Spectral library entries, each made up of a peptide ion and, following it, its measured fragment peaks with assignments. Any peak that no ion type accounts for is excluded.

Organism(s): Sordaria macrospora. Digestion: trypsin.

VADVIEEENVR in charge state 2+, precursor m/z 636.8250
143.118=208(a2) 171.113=235(b2)
175.119=107(y1) 185.165=39(VI-28 internal)
187.107=151(DV-28 internal) 213.159=47(VI internal)
215.103=65(DV internal) 215.138=15(IE-28 internal)
243.132=35(IE internal) 258.144=28(a3)
274.186=29(y2) 286.140=746(b3)
328.186=21(DVI internal) 357.213=252(a4)
385.207=147(b4) 388.231=67(y3)
399.223=70(ADVI internal) 444.723=11(y7^2)
470.293=21(a5) 498.289=20(b5)
517.272=123(y4) 628.305=25(parent-17^2)
646.314=312(y5) 757.345=97(y6-18)
758.328=20(y6-17) 775.357=886(y6)
870.424=18(y7-18) 888.442=999(y7)
987.509=205(y8) 1085.502=15(y9-17)
1102.536=396(y9) 1173.574=103(y10)
Reliability: confident

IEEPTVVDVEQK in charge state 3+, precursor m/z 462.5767
101.071=47(imm Q) 102.055=47(imm E)
129.102=167(y1-18) 130.086=50(y1-17)
147.113=126(y1) 171.112=46(PT-28 internal)
181.097=159(PT-18 internal) 187.107=215(VD-28 internal)
199.107=88(PT internal) 215.102=245(VD internal)
215.138=127(a2) 229.118=37(VE internal)
240.097=59(EQ-18 internal) 243.133=294(b2)
257.161=107(y2-18) 258.109=71(EQ internal)
258.144=281(y2-17) 259.092=49(EE internal)
275.171=235(y2) 280.165=170(PTV-18 internal)
298.175=91(PTV internal) 310.139=110(EPT-18 internal)
314.169=56(VVD internal) 328.150=35(EPT internal)
344.143=85(DVE internal) 372.176=347(b3)
386.202=326(y3-18) 404.212=178(y3)
503.282=424(y4) 552.267=295(b5-18)
570.277=137(b5) 601.286=51(y5-17)
618.305=999(y5) 651.330=100(b6-18)
669.345=168(b6) 717.378=465(y6)
816.439=31(y7)
Reliability: confident

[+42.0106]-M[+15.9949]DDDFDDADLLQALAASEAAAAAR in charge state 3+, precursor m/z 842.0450
175.115=114(y1) 190.053=934(b1)
305.077=63(b2) 388.232=149(y4)
459.262=97(y5) 530.299=175(y6)
535.131=164(b4) 746.371=455(y8)
817.409=820(y9) 888.448=999(y10)
1001.539=240(y11) 1072.572=310(y12)
1200.628=397(y13)
Reliability: confident

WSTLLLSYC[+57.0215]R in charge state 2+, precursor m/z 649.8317
136.075=39(imm Y) 159.092=621(imm W)
175.119=79(y1) 187.144=86(TL-28 internal)
197.127=47(TL-18 internal) 199.180=32(LL-28 internal)
215.138=86(TL internal) 227.174=38(LL internal)
246.123=68(a2) 256.107=63(b2-18)
274.119=110(b2) 284.160=74(STL-18 internal)
302.169=35(STL internal) 310.212=58(TLL-18 internal)
318.121=62(y2-17) 328.222=31(TLL internal)
335.148=45(y2) 357.155=339(b3-18)
375.165=51(b3) 415.253=48(STLL internal)
470.239=69(b4-18) 481.182=38(y3-17)
498.213=140(y3) 504.269=65(y8-18^2)
568.218=19(y4-17) 573.340=18(a5)
585.244=684(y4) 601.332=26(b5)
698.329=999(y5) 793.398=19(y6-18)
811.414=913(y6) 924.494=371(y7)
1007.527=20(y8-18) 1025.545=513(y8)
1112.576=342(y9)
Reliability: confident

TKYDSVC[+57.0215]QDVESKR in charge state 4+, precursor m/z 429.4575
133.043=435(imm C(cam)) 136.076=203(imm Y)
175.119=624(y1) 187.107=127(SV internal)
217.081=93(ES internal) 230.150=85(b2)
279.098=119(YD internal) 289.096=182(C[+57.0215]Q internal)
303.214=363(y2) 390.245=404(y3)
404.122=190(C[+57.0215]QD internal) 422.221=218(y7-18^2)
422.712=417(y7-17^2) 494.224=126(KYDS internal)
501.276=84(y4-18) 519.289=736(y4)
577.262=325(b5-18) 595.272=474(b5)
618.359=589(y5) 694.335=120(b6)
733.385=999(y6) 844.419=171(y7-17)
861.438=181(y7) 1003.453=386(y8-18)
1021.474=882(y8)
Reliability: confident